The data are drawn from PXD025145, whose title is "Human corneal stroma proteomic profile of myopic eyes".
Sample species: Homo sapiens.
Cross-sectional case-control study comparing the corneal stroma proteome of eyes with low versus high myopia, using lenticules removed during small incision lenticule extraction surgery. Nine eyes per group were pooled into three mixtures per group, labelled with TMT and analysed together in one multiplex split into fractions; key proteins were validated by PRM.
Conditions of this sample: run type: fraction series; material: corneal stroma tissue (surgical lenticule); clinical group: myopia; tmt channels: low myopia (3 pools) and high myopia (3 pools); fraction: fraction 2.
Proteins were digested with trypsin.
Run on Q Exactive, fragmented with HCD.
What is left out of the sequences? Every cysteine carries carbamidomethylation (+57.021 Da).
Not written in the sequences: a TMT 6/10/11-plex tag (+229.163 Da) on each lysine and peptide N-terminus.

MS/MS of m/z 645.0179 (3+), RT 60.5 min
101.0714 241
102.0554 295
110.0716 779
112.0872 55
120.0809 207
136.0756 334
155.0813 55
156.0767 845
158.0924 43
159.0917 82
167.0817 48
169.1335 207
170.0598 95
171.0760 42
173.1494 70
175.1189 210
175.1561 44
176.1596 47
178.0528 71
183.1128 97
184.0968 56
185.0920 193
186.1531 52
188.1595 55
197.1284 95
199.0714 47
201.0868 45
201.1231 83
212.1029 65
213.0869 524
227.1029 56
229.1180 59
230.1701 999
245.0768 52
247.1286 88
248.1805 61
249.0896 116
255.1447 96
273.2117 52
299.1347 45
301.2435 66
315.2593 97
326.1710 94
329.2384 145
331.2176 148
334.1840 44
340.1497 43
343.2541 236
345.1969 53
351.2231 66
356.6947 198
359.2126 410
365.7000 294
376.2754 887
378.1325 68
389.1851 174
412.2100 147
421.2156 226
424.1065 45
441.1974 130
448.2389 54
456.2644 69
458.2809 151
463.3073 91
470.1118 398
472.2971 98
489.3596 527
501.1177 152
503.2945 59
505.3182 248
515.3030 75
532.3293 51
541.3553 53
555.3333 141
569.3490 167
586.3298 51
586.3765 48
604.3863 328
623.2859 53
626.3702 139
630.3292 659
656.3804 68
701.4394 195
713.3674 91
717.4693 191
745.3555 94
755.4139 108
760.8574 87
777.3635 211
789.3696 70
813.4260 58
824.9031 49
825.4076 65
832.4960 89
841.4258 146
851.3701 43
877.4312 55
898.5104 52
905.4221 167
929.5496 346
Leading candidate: VEGDM(+15.99)QVPDLDIK
Posterior probability: 99%
Mods: oxidation on M5; Calculated monoisotopic mass: 1932.0280 Da; Mass error: +2.0 ppm; Intensity explained: 37%; Bond coverage: 12 of 12; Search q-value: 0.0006; Protein's organism: Homo sapiens; Measured neutral mass: 1932.032 Da; Order not shown by the fragments: none
Ions assigned: 376.2754 y1 | 489.3596 y2 | 604.3863 y3 | 717.4693 y4 | 832.4960 y5 | 929.5496 y6 | 329.2384 b1 | 458.2809 b2 | 515.3030 b3 | 630.3292 b4 | 777.3635 b5 | 905.4221 b6 | 586.3765 y3-H2O | 713.3674 b5-CH4SO | 841.4258 b6-CH4SO | 301.2435 a1 | 877.4312 a6 | 326.1710 internal PDL | 441.1974 internal PDLD | 101.0714 immonium Q | 102.0554 immonium E | 230.1701 tag ion